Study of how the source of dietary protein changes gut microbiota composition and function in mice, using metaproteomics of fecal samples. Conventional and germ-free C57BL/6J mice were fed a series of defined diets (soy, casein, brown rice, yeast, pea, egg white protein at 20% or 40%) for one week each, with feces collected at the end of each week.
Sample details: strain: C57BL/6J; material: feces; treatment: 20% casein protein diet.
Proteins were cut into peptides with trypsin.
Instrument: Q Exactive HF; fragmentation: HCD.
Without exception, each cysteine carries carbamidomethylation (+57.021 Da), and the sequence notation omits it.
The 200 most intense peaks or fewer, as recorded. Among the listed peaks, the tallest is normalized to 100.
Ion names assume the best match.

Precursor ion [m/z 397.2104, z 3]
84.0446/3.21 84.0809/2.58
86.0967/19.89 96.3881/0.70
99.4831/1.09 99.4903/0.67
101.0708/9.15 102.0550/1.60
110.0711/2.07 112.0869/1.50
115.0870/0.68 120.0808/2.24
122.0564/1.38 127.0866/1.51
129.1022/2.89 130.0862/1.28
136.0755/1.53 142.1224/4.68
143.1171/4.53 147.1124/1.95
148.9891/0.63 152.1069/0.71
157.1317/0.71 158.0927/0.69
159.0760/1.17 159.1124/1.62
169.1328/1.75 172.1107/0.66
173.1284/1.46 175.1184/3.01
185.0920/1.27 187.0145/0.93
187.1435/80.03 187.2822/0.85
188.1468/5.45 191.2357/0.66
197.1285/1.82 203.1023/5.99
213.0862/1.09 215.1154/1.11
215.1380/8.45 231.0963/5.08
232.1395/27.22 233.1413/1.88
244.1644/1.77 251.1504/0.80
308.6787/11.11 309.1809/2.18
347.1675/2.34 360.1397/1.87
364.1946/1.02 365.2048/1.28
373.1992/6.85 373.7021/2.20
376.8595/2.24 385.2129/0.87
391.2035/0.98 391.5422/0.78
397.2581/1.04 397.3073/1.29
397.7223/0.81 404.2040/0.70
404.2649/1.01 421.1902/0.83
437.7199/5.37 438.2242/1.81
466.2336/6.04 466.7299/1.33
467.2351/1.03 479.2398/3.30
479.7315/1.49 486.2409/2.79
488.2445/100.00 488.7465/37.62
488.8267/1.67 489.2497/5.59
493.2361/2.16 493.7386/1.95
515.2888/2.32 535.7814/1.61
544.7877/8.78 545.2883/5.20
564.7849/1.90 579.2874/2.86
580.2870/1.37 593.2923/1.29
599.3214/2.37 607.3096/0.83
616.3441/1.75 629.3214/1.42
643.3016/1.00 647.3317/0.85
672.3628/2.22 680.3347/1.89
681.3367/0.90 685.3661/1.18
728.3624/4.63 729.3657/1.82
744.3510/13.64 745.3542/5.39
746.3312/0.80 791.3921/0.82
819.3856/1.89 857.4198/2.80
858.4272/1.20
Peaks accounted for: y8²⁺ (488.2445), a2 (187.1435), y8²⁺+i (488.7465), y2 (232.1395), Imm-L/I (86.0967), y5²⁺ (308.6787), y9²⁺ (544.7877), b2 (215.1380), y6²⁺ (373.1992), internal TE-CO (203.1023), y8²⁺+2i (489.2497), a2+i (188.1468), y7²⁺ (437.7199), y9²⁺+i (545.2883), internal TE (231.0963), y6-NH3 (728.3624), y8-H2O²⁺ (479.2398), Imm-E-H2O (84.0446), y1 (175.1184), y4-NH3 (486.2409), y5-NH3 (599.3214), y3 (347.1675), y6²⁺+i (373.7021), y5²⁺+i (309.1809), y2+i (233.1413), internal TEE (360.1397), y6-NH3+i (729.3657), b2-H2O (197.1285), y7²⁺+i (438.2242), y5 (616.3441), y9-H2O²⁺ (535.7814), Imm-E (102.0550), Imm-R-NH3 (112.0869), y8-NH3²⁺ (479.7315), y2-NH3 (215.1154), internal TE-H2O (213.0862), y6-H2O²⁺ (364.1946), precursor-H2O³⁺ (391.2035), y1-NH3 (158.0927)
Peptide: TITEEIRDGR
Reliability: high
PTMs: none
Precursor error: -0.4 ppm
Matched intensity: 75%
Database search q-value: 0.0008
Neutral mass: 1188.609 Da